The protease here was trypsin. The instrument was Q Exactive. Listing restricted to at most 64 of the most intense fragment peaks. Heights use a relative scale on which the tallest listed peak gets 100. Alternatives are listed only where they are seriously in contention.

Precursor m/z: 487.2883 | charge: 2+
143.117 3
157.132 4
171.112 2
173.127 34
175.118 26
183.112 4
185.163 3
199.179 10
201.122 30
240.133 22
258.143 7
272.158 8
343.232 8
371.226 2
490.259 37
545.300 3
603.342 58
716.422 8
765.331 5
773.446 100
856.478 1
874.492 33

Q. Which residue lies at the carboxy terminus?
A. R, that is, arginine.

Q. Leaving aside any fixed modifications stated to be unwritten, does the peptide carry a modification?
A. No modification to report.

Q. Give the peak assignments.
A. 175.118 y1 +R | 490.259 y4 +SVE | 603.342 y5 +L | 716.422 y6 +L | 773.446 y7 +G | 874.492 y8 +T | 201.122 b2 +VT | 258.143 b3 +G | 371.226 b4 +L | 856.478 y8-18 | 183.112 b2-18 | 240.133 b3-18 | 173.127 a2 | 343.232 a4 | 143.117 internal-GL-28 | 171.112 internal-GL | 272.158 internal-TGL

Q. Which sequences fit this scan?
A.
1. VTGLLSVER, 0.99

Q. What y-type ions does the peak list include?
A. y1, y4, y5, y6, y7 and y8.

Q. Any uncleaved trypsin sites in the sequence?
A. No, none.

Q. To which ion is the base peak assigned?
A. m/z 773.446 is labelled y7, which refers to the last 7 residues (GLLSVER), charge 1+.

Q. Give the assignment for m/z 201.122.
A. m/z 201.122, ion b2, the first 2 residues (VT), charge 1+.